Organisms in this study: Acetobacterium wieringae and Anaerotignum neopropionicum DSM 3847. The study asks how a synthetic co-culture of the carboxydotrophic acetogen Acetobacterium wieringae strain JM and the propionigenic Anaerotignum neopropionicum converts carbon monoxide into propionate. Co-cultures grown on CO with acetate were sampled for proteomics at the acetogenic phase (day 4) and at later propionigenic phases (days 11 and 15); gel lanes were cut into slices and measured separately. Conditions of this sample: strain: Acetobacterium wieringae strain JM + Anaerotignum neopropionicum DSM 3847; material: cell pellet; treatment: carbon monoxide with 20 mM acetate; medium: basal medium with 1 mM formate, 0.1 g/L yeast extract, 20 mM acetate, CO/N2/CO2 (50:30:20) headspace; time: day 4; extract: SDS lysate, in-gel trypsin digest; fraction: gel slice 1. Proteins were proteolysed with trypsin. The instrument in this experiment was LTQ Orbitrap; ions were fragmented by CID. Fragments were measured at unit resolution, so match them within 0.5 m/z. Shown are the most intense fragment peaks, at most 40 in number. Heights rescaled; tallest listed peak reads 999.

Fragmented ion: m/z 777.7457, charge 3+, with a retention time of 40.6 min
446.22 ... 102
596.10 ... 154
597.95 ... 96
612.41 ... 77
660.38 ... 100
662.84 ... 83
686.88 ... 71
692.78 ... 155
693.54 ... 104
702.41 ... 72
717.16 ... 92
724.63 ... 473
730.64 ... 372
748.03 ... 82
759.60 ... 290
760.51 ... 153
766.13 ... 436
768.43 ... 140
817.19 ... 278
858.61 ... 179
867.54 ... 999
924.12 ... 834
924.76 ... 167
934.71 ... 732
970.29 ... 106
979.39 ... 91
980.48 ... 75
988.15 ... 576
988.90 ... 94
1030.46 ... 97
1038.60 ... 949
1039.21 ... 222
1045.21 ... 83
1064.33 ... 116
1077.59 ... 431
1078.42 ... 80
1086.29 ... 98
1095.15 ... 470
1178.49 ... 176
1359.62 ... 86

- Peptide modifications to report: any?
  No, none.

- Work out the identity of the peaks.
  596.10 [y10++], 660.38 [y11++], 686.88 [y18-H2O+++], 692.78 [y18+++], 717.16 [y12++], 730.64 [y19+++], 817.19 [y14++], 858.61 [y15-H2O++], 867.54 [y15++], 924.12 [y16++], 988.15 [y17++], 1038.60 [y18++], 1086.29 [y19-H2O++], 1095.15 [y19++]

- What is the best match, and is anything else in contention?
  AALTQITAELETSRQDLDLSR - very strong, 99%

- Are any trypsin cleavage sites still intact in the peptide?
  It contains 1, located after R14.

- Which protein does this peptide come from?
  Leucine-rich repeat protein (LNN31_09625, A0ABY6H9A0, Acetobacterium wieringae), residues 199 to 219 (not unique: other genes encoding it, 2).

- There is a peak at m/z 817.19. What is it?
  Peak at m/z 817.19, assigned y14++: the last 14 residues (AELETSRQDLDLSR), charge 2+.